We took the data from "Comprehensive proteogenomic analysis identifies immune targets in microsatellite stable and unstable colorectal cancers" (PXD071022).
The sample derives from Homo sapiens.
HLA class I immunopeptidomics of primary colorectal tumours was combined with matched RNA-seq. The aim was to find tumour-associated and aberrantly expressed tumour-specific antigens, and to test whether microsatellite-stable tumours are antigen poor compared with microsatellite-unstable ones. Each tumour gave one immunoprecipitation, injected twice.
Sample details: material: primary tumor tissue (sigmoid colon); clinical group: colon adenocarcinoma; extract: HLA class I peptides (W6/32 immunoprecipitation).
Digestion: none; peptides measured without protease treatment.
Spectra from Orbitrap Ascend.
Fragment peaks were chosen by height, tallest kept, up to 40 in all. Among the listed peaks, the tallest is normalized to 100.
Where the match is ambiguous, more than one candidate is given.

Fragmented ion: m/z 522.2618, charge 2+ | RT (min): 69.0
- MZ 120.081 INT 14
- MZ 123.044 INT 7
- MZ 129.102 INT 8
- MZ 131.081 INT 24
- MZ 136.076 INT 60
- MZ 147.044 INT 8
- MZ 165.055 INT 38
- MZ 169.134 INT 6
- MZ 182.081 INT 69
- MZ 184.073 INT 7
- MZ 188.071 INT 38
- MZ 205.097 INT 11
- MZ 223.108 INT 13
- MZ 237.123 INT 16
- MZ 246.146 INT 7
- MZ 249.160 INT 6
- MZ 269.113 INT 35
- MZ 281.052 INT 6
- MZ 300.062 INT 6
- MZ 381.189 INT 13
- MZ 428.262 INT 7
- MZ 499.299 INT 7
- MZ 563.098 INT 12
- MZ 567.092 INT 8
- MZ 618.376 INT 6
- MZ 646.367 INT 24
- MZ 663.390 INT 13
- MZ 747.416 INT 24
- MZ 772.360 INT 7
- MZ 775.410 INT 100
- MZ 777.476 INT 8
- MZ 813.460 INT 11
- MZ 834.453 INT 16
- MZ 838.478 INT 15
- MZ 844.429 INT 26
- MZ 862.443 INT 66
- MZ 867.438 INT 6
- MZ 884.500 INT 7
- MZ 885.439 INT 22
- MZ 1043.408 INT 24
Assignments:
y1: 182.081
y2: 269.113
y6: 772.360
y7: 885.439
b4: 428.262
b5: 499.299
b6: 646.367
b7: 775.410
b8: 862.443
y7-H2O: 867.438
b8-H2O: 844.429
a2: 131.081
a6: 618.376
a7: 747.416
F immonium: 120.081
Y immonium: 136.076
Match: SALRAFESY [0.99]
Monoisotopic mass: 1042.5084 Da | Precursor error: +0.7 ppm | Matched intensity: 62% | Bonds covered: 7 of 8 | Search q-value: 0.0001 | Source protein: RNA polymerase II elongation factor ELL (ELL, P55199) | Location: 33-41 | Species: Homo sapiens